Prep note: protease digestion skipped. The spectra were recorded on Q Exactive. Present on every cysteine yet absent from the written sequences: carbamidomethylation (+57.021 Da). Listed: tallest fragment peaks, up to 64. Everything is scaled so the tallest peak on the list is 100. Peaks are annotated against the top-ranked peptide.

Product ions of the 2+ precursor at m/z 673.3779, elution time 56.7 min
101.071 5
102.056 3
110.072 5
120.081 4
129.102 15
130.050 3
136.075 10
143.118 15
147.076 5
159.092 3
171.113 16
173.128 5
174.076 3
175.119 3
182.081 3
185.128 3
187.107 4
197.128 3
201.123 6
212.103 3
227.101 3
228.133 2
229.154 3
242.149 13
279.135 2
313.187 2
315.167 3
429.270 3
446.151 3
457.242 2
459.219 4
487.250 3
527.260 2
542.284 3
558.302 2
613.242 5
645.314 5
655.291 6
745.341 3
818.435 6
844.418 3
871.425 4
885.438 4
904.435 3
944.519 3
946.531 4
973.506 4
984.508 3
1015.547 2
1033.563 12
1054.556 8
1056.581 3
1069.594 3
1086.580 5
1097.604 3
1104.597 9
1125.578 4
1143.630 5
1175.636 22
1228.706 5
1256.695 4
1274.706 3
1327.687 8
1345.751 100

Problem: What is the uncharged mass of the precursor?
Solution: Taking the proton mass 1.00728 off the m/z and then multiplying by 2 gives 1344.741 Da.

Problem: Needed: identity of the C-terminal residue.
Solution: Alanine, symbol A.

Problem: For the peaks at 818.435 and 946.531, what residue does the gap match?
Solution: Difference 128.096, in line with lysine (K) (residue mass 128.095).

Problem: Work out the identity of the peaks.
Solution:
mz,ion
818.435,y8
946.531,y9 +K
1033.563,y10 +S
1104.597,y11 +A
1175.636,y12 +A
1274.706,y13 +V
171.113,b2 +AV
242.149,b3 +A
313.187,b4 +A
1056.581,b11
1256.695,b13 +SL
185.128,y2-H2O
1015.547,y10-H2O
1086.580,y11-H2O
143.118,a2
1228.706,a13
1345.751,precursor
102.056,imm(E)

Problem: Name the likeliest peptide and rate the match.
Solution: AVAASKERSGVSLA
Match probability: 0.99

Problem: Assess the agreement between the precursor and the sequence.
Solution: The error is +3.8 ppm relative to the theoretical m/z of 673.3753.

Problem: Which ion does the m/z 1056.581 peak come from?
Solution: m/z 1056.581 corresponds to b11, i.e. the first 11 residues (AVAASKERSGV), charge 1+.